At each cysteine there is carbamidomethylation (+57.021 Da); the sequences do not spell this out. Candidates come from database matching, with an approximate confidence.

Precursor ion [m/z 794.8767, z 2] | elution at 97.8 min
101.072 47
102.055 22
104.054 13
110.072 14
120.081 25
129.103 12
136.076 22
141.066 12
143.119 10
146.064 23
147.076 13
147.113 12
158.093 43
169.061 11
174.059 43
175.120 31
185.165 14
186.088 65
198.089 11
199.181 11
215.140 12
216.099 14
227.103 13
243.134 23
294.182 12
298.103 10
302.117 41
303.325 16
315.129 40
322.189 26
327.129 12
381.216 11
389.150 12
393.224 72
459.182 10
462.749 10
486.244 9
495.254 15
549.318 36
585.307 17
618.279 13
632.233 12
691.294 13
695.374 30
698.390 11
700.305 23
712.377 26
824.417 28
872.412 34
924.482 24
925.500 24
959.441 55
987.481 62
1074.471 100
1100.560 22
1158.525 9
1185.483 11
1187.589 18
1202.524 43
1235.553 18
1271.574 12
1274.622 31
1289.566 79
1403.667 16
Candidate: NAESSLYESLNSFK
How sure: confident, 99%
Molecular formula: C69H105N17O26
Mass error: -1.8 ppm
Cleavages seen: 11 of 13
Observed mass: 1587.739 Da
Annotated peaks:
101.072 47 ?
102.055 22 immonium E
104.054 13 ?
110.072 14 ?
120.081 25 immonium F
129.103 12 y1-H2O
136.076 22 immonium Y
141.066 12 ?
143.119 10 ?
146.064 23 ?
147.076 13 ?
147.113 12 y1
158.093 43 a2
169.061 11 b2-NH3
174.059 43 ?
175.120 31 ?
185.165 14 ?
186.088 65 b2
198.089 11 ?
199.181 11 ?
215.140 12 ?
216.099 14 ?
227.103 13 ?
243.134 23 ?
294.182 12 y2
298.103 10 b3-NH3
302.117 41 ?
303.325 16 ?
315.129 40 b3
322.189 26 ?
327.129 12 ?
381.216 11 y3
389.150 12 ?
393.224 72 ?
459.182 10 ?
462.749 10 ?
486.244 9 ?
495.254 15 y4
549.318 36 ?
585.307 17 ?
618.279 13 ?
632.233 12 ?
691.294 13 ?
695.374 30 y6
698.390 11 ?
700.305 23 ?
712.377 26 ?
824.417 28 y7
872.412 34 ?
924.482 24 ?
925.500 24 ?
959.441 55 ?
987.481 62 y8
1074.471 100 ?
1100.560 22 y9
1158.525 9 ?
1185.483 11 ?
1187.589 18 y10
1202.524 43 ?
1235.553 18 ?
1271.574 12 ?
1274.622 31 y11
1289.566 79 ?
1403.667 16 y12

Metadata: Proteins were digested with trypsin. Tandem mass spectra were obtained by HCD.